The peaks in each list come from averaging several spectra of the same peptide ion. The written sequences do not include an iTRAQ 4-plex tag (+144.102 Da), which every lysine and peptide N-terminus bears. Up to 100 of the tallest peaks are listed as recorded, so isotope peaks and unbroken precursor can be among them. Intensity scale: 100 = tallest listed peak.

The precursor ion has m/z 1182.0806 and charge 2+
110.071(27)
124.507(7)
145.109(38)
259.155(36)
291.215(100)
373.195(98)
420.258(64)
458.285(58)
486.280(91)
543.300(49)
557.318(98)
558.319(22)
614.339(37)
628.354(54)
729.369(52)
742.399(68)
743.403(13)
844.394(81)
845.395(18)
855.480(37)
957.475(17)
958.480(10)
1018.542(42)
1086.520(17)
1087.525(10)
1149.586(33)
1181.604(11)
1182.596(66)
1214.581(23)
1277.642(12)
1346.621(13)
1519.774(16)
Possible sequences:
1. NNIGADDIEQMYLNAHEK | confident
Modified residues: only the fixed ones
Chemical formula: C95[13C]6H159N27[15N]2O34S
Share of listed intensity explained: 93%
Backbone bonds with an ion: 17 of 17
Order not fixed by the main ion series: none
Ion assignments:
imm H 110.071
tag ion 145.109
b1 259.155
y1 291.215
b2 373.195
y2 420.258
a3 458.285
b3 486.280
b4 543.300
y3 557.318
y3+i 558.319
b5 614.339
y4 628.354
b6 729.369
y5 742.399
y5+i 743.403
b7 844.394
b7+i 845.395
y6 855.480
b8 957.475
b8+i 958.480
y7 1018.542
b9 1086.520
b9+i 1087.525
y8 1149.586
b10 1214.581
y9 1277.642
y11 1519.774

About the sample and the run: Biological source: Plasmodium falciparum. Dissociation method: HCD.